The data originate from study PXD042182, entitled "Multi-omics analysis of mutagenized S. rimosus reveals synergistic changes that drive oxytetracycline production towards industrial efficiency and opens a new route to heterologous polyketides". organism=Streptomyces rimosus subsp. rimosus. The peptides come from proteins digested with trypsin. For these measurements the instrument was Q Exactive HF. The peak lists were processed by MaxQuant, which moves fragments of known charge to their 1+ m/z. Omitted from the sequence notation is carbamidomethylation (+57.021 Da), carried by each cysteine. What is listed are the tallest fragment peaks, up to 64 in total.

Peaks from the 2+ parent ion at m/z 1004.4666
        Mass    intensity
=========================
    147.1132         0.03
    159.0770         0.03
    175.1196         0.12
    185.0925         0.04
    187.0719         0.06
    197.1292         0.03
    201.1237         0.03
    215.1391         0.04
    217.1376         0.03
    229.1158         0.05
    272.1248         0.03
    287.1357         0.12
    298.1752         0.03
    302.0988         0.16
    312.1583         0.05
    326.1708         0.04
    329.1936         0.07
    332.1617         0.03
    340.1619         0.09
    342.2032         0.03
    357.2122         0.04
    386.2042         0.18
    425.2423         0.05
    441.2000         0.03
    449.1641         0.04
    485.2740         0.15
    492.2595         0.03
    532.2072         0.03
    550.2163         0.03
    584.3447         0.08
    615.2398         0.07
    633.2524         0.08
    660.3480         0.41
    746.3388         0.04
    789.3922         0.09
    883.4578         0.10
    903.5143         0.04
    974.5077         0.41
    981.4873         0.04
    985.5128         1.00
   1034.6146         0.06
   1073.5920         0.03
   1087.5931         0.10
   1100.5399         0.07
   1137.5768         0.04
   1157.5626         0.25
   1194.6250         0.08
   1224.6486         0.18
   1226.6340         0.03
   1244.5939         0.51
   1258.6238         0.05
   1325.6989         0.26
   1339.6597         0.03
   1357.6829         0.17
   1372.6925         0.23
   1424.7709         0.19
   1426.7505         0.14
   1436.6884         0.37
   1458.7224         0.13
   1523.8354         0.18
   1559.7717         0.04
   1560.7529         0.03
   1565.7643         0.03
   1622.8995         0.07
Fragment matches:
175.1196  y1 +R
329.1936  y3 +GP
492.2595  y4 +Y
660.3480  y6 +PA
789.3922  y7 +E
985.5128  y9 +PV
1100.5399  y10 +D
1157.5626  y11 +G
1244.5939  y12 +S
1357.6829  y13 +L
1458.7224  y14 +T
1559.7717  y15 +T
187.0719  b2 +DA
302.0988  b3 +D
449.1641  b4 +F
550.2163  b5 +T
1339.6597  y13-18
532.2072  b5-18
633.2524  b6-18
746.3388  b7-18
159.0770  a2
197.1292  int(PV)
201.1237  int(LS)
215.1391  int(TL)
312.1583  int(DPV)
326.1708  int(PVE)
332.1617  int(PAY)
441.2000  int(DPVE)
Candidates:
1) DADFTTLSGDPVEPAYGPR (secure, 99%)
Modified residues: none
Formula: C88H130N22O32
Monoisotopic mass: 2006.9222 Da
Intensity explained: 50%
Bonds covered: 14 of 18
Source protein: Methylmalonyl-CoA mutase (scpA2, A0ABY3YYR0)
Protein positions: 24-42
Neutral mass: 2006.919 Da
Order not shown by the fragments: D1-A2, P11-V12, P14-A15, G17-P18